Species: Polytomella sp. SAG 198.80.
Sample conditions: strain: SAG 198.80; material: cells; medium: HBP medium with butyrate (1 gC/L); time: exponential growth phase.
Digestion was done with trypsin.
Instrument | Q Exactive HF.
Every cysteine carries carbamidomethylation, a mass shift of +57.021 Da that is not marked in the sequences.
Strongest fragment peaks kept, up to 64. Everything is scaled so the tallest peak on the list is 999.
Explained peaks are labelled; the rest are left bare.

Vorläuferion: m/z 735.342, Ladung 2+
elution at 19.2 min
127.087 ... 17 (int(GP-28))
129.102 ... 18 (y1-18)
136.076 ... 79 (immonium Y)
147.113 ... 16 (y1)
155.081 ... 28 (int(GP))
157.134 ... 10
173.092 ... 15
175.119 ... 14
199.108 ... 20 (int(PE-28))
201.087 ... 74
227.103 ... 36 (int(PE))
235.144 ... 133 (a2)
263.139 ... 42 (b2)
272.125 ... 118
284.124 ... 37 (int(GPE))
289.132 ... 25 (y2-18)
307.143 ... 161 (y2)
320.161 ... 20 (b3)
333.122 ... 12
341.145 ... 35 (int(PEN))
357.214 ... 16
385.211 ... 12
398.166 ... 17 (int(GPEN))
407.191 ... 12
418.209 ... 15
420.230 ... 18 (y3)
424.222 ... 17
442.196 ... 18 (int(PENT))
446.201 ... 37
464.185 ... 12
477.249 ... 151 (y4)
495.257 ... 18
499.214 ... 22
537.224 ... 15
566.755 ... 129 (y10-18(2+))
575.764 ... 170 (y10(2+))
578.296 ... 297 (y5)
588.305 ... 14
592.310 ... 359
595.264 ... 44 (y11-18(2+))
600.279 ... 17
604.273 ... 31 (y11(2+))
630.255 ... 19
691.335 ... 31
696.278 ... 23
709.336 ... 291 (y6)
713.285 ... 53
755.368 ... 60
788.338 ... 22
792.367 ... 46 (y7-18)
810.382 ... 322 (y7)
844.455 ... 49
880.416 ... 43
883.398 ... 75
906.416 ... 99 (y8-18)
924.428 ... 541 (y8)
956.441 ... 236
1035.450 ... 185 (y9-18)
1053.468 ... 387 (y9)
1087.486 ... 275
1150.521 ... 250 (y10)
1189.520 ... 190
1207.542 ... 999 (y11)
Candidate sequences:
* VYGPENTMTGICK: 0.99
Modifications: only the fixed ones
Formula: C62H100N16O21S2
Calculated mass: 1468.6690 Da
Cleavages seen: 11 of 12
Precursor neutral mass: 1468.669 Da
Residues the ladder does not order: V1-Y2